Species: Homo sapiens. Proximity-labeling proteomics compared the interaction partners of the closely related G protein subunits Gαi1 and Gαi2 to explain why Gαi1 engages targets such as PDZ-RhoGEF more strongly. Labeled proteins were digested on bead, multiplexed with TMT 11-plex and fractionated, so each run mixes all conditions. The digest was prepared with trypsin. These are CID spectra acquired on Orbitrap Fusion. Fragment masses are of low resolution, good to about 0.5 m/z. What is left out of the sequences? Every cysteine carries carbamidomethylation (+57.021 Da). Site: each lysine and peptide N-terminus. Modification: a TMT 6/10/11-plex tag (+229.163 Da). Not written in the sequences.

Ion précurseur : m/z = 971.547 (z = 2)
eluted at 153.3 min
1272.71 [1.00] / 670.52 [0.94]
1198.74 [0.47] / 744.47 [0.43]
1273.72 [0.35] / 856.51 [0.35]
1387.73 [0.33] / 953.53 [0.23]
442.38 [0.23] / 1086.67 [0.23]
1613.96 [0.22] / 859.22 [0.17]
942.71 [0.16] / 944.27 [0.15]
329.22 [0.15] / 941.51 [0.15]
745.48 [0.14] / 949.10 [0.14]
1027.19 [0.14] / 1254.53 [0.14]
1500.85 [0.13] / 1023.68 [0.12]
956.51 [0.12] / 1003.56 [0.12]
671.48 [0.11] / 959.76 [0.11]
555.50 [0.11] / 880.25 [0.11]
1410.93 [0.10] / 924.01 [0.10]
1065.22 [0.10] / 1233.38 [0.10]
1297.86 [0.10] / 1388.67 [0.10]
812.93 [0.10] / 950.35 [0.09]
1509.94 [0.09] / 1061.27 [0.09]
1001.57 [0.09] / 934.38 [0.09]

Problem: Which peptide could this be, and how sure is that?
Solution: {"VLLDWINDVLVEER": "99%"}

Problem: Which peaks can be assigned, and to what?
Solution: 1272.71 -> y10 | 670.52 -> b4 | 1198.74 -> b8 | 744.47 -> y6 | 1273.72 -> y10 iso1 | 856.51 -> b5 | 1387.73 -> y11 | 442.38 -> b2 | 1086.67 -> y9 | 1613.96 -> y13 | 329.22 -> b1 | 745.48 -> y6 iso1 | 1500.85 -> y12 | 956.51 -> y8-NH3 | 671.48 -> b4 iso1 | 555.50 -> b3 | 1410.93 -> b10 | 1297.86 -> b9 | 1388.67 -> y11 iso1 | 1509.94 -> b11

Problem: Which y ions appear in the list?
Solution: y6, y9, y10, y11, y12 and y13.

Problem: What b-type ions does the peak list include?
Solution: b1, b2, b3, b4, b5, b8, b9, b10 and b11.